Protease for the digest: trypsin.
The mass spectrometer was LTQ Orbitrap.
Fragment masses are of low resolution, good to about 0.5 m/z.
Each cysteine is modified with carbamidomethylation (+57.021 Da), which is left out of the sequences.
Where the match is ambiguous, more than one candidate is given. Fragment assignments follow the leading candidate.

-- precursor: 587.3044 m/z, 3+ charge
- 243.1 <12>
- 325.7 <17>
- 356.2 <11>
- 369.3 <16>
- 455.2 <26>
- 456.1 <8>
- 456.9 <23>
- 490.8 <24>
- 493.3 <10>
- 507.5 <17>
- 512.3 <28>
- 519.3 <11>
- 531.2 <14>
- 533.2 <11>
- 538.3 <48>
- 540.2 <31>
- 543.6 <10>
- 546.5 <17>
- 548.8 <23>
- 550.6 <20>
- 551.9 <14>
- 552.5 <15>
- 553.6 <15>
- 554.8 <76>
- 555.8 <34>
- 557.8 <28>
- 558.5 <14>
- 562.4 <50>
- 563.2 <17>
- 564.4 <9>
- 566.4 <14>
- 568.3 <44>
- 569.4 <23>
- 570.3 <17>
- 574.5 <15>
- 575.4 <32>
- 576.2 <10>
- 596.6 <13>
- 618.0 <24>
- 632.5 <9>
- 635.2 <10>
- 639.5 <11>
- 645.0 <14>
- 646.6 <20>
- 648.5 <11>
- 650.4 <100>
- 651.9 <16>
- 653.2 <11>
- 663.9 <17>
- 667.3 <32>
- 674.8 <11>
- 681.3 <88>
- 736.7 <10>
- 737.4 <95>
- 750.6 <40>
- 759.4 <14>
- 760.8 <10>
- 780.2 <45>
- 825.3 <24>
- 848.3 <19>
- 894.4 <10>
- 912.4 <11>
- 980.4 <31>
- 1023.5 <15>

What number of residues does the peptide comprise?
Number of residues: 16.

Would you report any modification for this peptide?
Yes, this peptide has phosphorylation on S13.

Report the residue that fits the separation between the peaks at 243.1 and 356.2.
It works out to 113.1, which fits leucine or isoleucine (L/I) (residue mass 113.1).

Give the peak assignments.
[(650.4, "y6"), (737.4, "y7"), (681.3, "b6"), (554.8, "precursor-H3PO4^3+"), (568.3, "b5"), (540.2, "y10^2+"), (980.4, "y9"), (512.3, "b9^2+"), (455.2, "b4 or y5-H3PO4"), (490.8, "y9^2+"), (325.7, "y6^2+"), (369.3, "y7^2+"), (1023.5, "b9"), (759.4, "y14^2+"), (596.6, "y11^2+"), (243.1, "b2"), (653.2, "y12^2+"), (356.2, "b3"), (894.4, "b8")]

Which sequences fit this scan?
NQLVLIVNESPAS[Phospho]PAK (highly likely)